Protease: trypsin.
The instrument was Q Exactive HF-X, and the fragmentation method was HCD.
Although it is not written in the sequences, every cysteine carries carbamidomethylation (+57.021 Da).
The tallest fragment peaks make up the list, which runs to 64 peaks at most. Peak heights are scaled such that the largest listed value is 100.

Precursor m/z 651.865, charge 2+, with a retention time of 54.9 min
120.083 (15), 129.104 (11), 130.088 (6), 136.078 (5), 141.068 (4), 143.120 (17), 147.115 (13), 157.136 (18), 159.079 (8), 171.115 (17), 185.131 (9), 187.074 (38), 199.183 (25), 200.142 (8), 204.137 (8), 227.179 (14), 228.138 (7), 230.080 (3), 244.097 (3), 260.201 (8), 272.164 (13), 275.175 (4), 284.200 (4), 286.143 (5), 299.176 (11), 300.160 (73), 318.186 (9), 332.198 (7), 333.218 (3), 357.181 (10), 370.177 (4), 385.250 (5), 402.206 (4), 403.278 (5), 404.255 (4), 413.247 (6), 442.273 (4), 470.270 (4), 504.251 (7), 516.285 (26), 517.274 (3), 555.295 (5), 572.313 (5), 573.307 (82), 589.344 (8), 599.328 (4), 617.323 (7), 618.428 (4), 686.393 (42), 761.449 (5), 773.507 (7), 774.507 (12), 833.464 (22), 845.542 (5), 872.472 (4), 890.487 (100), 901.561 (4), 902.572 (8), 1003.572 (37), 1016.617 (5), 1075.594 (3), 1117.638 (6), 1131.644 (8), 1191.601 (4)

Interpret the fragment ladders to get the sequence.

Precursor (2+) at m/z 651.865: neutral mass 1301.715 Da.

Start at 19.018 (water plus a proton) and follow the y series from the C-terminus:
y1 147.115: +128.097 = K
y2 204.137: +57.022 = G
y3 275.175: +71.038 = A
y4 332.198: +57.023 = G
y6 516.285: +184.087 = a gap, perhaps P + S
y7 573.307: +57.022 = G
y8 686.393: +113.086 = L/I
y9 833.464: +147.071 = F
y10 890.487: +57.023 = G
y11 1003.572: +113.085 = L/I
Mass difference, last y ion to MH+: 299.15 = a gap, perhaps L/I + W

b ladder as read from the N-terminus, with a proton (1.007) as the base:
b ion 187.074: +186.067 = a gap, perhaps W, or A + D, or E + G
b ion 300.160: +113.086 = L/I
b ion 413.247: +113.087 = L/I
b ion 470.270: +57.023 = G

These steps get as far as (186.067 Da)LLGFLG(184.087 Da)GAGK, leaving the gaps open. L = Leu or Ile.

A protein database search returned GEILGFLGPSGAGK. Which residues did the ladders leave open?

186.067 = GE (calculated 186.064)
184.087 = PS (calculated 184.085)
Its calculated mass is 1301.698 Da, and the precursor gives 1301.715.

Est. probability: 99%
Fragment annotation:
120.083 → Imm-F
129.104 → y1-H2O
130.088 → y1-NH3
143.120 → internal LG-CO
147.115 → y1
159.079 → a2
171.115 → internal LG
187.074 → b2
199.183 → internal IL-CO
204.137 → y2
227.179 → internal IL
272.164 → a3
275.175 → y3
284.200 → internal ILG
300.160 → b3
318.186 → internal LGF
332.198 → y4
370.177 → internal PSGAG
385.250 → a4
402.206 → y5-NH3
413.247 → b4
442.273 → a5
470.270 → b5
516.285 → y6
555.295 → y7-H2O
573.307 → y7
599.328 → b6-H2O
686.393 → y8
833.464 → y9
872.472 → y10-H2O
890.487 → y10
1003.572 → y11